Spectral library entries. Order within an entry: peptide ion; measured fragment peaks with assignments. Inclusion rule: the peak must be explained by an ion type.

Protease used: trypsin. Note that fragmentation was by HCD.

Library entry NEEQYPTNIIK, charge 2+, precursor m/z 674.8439
m/z = 147.1131 | int = 0.48 | assignment = y1
m/z = 216.0983 | int = 0.53 | assignment = a2
m/z = 226.0831 | int = 0.25 | assignment = b2-18
m/z = 244.0936 | int = 0.59 | assignment = b2
m/z = 260.1978 | int = 0.17 | assignment = y2
m/z = 313.1522 | int = 0.16 | assignment = int PTN
m/z = 373.1355 | int = 0.31 | assignment = b3
m/z = 426.2368 | int = 0.28 | assignment = int PTNI
m/z = 487.3234 | int = 0.11 | assignment = y4
m/z = 539.3204 | int = 0.11 | assignment = int PTNII
m/z = 685.4258 | int = 1.00 | assignment = y6
m/z = 848.4913 | int = 0.55 | assignment = y7
m/z = 959.5164 | int = 0.16 | assignment = y8-17
m/z = 976.5374 | int = 0.12 | assignment = y8
m/z = 1105.5991 | int = 0.25 | assignment = y9
Match probability: 0.99